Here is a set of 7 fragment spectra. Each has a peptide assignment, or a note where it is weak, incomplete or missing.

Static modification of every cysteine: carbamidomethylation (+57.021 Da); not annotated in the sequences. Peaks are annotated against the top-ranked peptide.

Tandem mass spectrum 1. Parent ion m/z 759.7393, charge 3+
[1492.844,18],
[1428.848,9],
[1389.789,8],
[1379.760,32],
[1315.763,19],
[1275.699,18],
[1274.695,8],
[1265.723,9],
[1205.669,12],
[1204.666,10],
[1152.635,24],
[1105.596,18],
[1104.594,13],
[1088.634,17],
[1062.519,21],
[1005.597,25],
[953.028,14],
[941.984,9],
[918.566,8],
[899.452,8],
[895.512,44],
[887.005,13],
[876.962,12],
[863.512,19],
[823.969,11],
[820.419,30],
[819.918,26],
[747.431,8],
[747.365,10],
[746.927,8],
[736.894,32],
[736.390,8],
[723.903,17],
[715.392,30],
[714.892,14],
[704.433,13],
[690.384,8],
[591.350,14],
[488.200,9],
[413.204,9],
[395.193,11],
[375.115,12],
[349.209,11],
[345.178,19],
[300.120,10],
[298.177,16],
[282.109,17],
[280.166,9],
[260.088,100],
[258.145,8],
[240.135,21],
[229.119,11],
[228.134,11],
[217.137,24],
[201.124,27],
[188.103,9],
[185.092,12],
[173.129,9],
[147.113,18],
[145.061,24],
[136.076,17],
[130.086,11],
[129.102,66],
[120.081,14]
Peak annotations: y1-H2O at 129.102; y1-NH3 at 130.086; b2 at 145.061; y1 at 147.113; b3 at 260.088; int. PSI-H2O at 280.166; int. DPS-H2O at 282.109; int. PSI at 298.177; int. DPS at 300.120; y3 at 349.209; int. IDPS at 413.204; b5 at 488.200; y5 at 591.350; y12++ at 690.384; y6 at 704.433; y13++ at 746.927; y13++ iso1 at 747.431; y16-CH4SO++ at 863.512; y16-NH3++ at 887.005; y16++ at 895.512; y8 at 918.566; y17++ at 953.028; y9 at 1005.597; y10-CH4SO at 1088.634; y10 at 1152.635; y11 at 1265.723; y12-CH4SO at 1315.763; y12 at 1379.760; y13-CH4SO at 1428.848; y13 at 1492.844
Interpretation: SGDIDPSIINLM(+15.99)STILNKTTK (secure)
Modified residues: oxidation on M12; Formula: C97H169N25O35S; Cleavages seen: 14 of 20

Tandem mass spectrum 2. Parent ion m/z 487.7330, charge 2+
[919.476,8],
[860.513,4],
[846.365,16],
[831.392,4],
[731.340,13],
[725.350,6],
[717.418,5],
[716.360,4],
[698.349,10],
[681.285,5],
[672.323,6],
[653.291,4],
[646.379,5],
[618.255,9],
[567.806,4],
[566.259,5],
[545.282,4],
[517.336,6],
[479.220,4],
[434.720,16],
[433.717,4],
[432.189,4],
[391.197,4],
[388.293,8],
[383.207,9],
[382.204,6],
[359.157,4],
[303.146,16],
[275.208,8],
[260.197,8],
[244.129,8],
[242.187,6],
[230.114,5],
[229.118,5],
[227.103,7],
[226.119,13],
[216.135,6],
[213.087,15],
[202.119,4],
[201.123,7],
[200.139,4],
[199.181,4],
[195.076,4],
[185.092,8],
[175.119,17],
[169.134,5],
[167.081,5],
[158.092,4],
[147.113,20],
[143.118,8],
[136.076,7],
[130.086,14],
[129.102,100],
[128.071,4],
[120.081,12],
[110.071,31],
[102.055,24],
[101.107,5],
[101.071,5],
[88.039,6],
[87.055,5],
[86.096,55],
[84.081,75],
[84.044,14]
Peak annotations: K-NH3 immonium at 84.081; L/I immonium at 86.096; D immonium at 88.039; a1 at 101.107; y1-H2O at 129.102; y1-NH3 at 130.086; Y immonium at 136.076; y1 at 147.113; a2 at 216.135; b2-H2O at 226.119; b2-NH3 at 227.103; y2-H2O at 242.187; b2 at 244.129; y2 at 260.197; parent-NH3++ at 479.220; y4 at 618.255; y5 at 731.340; y6 at 846.365
Interpretation: KN(+0.98)IY(+79.97)DLK (secure)
Modified residues: deamidation on N2 and phosphorylation on Y4; Formula: C41H68N9O16P; Cleavages seen: 5 of 6

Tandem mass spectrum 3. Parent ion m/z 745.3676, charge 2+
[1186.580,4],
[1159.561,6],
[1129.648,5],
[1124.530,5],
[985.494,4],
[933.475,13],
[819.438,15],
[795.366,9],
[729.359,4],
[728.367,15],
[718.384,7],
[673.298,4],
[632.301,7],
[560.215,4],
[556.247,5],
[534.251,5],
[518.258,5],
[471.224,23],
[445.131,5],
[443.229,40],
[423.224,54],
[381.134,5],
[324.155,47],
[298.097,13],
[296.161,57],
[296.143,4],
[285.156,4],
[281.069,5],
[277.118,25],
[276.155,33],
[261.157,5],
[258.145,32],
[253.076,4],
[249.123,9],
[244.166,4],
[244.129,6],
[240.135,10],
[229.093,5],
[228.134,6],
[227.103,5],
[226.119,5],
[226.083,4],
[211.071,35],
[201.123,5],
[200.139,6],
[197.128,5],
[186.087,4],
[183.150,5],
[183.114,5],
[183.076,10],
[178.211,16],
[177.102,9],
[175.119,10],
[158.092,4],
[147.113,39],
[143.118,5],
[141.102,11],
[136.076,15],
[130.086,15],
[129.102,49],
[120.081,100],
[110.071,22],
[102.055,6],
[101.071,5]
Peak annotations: -
Interpretation: unidentified

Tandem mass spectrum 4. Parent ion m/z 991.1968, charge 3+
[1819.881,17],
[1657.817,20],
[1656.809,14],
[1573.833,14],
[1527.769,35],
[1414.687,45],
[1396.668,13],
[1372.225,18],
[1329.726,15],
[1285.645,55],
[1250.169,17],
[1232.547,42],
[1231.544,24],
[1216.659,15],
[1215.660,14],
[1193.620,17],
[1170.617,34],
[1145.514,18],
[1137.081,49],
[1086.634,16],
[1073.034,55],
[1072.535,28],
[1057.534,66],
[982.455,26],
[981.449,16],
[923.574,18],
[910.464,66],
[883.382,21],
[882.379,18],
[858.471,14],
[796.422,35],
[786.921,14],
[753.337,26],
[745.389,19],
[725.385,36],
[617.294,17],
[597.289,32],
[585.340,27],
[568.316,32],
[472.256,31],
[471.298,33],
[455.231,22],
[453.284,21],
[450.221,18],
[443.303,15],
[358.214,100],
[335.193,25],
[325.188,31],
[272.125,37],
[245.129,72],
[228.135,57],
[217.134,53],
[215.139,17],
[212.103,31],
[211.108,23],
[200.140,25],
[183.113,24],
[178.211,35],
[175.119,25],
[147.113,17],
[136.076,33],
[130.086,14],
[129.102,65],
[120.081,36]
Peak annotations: -
Interpretation: unidentified

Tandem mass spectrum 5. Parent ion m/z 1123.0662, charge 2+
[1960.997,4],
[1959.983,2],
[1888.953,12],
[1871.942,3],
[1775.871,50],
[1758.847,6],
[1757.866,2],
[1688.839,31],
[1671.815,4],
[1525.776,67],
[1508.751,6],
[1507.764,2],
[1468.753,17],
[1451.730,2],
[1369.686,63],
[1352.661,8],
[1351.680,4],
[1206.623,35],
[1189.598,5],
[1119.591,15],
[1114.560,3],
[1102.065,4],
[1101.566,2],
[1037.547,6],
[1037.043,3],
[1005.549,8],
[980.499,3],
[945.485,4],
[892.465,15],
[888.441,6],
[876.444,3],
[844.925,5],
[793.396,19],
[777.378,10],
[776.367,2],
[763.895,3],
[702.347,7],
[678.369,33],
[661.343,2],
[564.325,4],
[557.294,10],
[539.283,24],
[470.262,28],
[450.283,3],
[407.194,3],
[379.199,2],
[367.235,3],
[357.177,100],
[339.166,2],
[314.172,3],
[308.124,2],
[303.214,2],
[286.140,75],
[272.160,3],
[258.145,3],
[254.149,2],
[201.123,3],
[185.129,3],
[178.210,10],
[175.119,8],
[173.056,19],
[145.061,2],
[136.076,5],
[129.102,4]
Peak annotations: Y immonium at 136.076; y1 at 175.119; int. LA at 185.129; int. LS at 201.123; int. ALS-H2O at 254.149; int. ALS at 272.160; y2 at 303.214; int. SYG at 308.124; int. SYGV at 407.194; y3 at 450.283; y4 at 564.325; y5-NH3 at 661.343; y5 at 678.369; y6 at 793.396; y14++ at 844.925; y15++ at 888.441; y7 at 892.465; y17++ at 980.499; y8 at 1005.549; y18++ at 1037.043; y18++ iso1 at 1037.547; y9 at 1119.591; y10-NH3 at 1189.598; y10 at 1206.623; y11-H2O at 1351.680; y11 at 1369.686; b13 at 1451.730; y12 at 1468.753; y13-H2O at 1507.764; y13-NH3 at 1508.751; y13 at 1525.776; y14-NH3 at 1671.815; y14 at 1688.839; y15-H2O at 1757.866; y15-NH3 at 1758.847; y15 at 1775.871; y16-NH3 at 1871.942; y16 at 1888.953; y17 at 1959.983; y17 iso1 at 1960.997
Interpretation: (+42.01)-ELALSYGVYSNLVDNNFKR selected as M+1 (secure)
Modified residues: acetylation on the N-terminus; Formula: C101H154N26O32; Cleavages seen: 18 of 18

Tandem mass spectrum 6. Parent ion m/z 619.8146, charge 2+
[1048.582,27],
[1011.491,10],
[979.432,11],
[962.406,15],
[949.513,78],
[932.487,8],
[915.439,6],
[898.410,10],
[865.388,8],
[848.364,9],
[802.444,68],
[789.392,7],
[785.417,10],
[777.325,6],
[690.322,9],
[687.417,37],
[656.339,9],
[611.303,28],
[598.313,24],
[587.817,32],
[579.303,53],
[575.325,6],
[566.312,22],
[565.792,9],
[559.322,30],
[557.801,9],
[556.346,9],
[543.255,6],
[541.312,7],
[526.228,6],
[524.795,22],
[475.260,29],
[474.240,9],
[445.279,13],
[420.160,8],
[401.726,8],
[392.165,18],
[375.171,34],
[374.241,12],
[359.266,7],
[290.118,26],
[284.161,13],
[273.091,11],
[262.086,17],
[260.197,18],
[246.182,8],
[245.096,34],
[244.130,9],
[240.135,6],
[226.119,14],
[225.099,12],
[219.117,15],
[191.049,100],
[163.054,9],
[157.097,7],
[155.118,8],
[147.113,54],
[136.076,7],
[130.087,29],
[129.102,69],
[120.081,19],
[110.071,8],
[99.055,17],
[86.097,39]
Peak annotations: L/I immonium at 86.097; F immonium at 120.081; y1-H2O at 129.102; y1-NH3 at 130.087; y1 at 147.113; y2 at 260.197; y3 at 374.241; y7++ at 401.726; y4 at 445.279; y8++ at 475.260; y9++ at 524.795; y5 at 559.322; y6 at 687.417; y7-NH3 at 785.417; y7 at 802.444; y8-NH3 at 932.487; y8 at 949.513; y9 at 1048.582
Interpretation: (+42.01)-M(+15.99)VFDKNANIK selected as M+1 (probable)
Modified residues: acetylation on the N-terminus and oxidation on M1; Formula: C54H88N14O17S; Cleavages seen: 9 of 9

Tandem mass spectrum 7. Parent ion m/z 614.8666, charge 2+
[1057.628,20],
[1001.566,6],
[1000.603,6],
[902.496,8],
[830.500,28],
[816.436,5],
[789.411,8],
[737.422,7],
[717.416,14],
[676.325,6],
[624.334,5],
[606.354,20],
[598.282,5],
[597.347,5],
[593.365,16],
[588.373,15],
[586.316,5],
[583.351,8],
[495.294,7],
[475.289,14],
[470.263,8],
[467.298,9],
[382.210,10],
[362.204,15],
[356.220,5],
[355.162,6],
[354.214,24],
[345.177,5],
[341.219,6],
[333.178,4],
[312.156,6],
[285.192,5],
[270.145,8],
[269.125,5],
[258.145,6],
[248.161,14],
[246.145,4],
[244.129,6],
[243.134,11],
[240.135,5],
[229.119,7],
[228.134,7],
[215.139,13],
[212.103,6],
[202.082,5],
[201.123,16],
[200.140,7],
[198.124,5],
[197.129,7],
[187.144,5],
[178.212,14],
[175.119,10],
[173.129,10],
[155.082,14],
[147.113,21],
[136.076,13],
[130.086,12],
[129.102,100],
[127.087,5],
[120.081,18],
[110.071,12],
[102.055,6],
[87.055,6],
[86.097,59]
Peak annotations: -
Interpretation: none found

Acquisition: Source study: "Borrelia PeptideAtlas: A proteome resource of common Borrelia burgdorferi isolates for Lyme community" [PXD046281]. Species sampled: Borreliella burgdorferi. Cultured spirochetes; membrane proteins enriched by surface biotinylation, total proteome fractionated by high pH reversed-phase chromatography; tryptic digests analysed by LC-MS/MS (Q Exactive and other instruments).